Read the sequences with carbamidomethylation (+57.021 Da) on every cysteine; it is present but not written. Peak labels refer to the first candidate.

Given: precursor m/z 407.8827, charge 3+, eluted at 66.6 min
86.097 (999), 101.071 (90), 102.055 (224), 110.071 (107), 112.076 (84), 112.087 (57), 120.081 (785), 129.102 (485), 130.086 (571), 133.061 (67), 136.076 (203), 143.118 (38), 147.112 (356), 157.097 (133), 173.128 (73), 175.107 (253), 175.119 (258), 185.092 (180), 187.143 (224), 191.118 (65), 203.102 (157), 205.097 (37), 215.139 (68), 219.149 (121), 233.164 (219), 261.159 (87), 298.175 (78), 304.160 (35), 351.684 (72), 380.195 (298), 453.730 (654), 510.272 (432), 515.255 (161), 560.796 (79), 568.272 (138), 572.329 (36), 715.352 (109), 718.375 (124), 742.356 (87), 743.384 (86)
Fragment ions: y1 = 175.12 | y6(2+) = 351.68 | y7(2+) = 380.20 | y8(2+) = 453.73 | y9(2+) = 510.27 | y10(2+) = 560.80 | b2 = 203.10 | y7-NH3 = 742.36 | b2-H2O = 185.09 | b3-H2O = 298.18 | b10-H2O(2+) = 515.26 | a2 = 175.11 | internal TL-CO = 187.14 | internal FG = 205.10 | internal TL = 215.14 | internal LF-CO = 233.16 | internal LF = 261.16 | imm(L/I) = 86.10 | imm(E) = 102.06 | imm(R-NH3) = 112.09 | imm(F) = 120.08
Candidate: TTLFGANEGRR
Probability correct: 99%
Molecular formula: C51H84N18O17 | Calculated monoisotopic mass: 1220.6262 Da | Precursor error: +0.1 ppm | Matched intensity: 65% | Bond coverage: 6 of 10 | Protein: V-type proton ATPase subunit E (TRIADDRAFT_63784, B3RT30) | Protein positions: 213-223 | Observed mass: 1220.626 Da | Order not fixed by the main ion series: A6-R10

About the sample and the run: The material is from Trichoplax sp. H2. Conditions of this sample: material: whole animals. Proteins were subjected to digestion with trypsin. MS2 spectra: HCD, acquired on Q Exactive.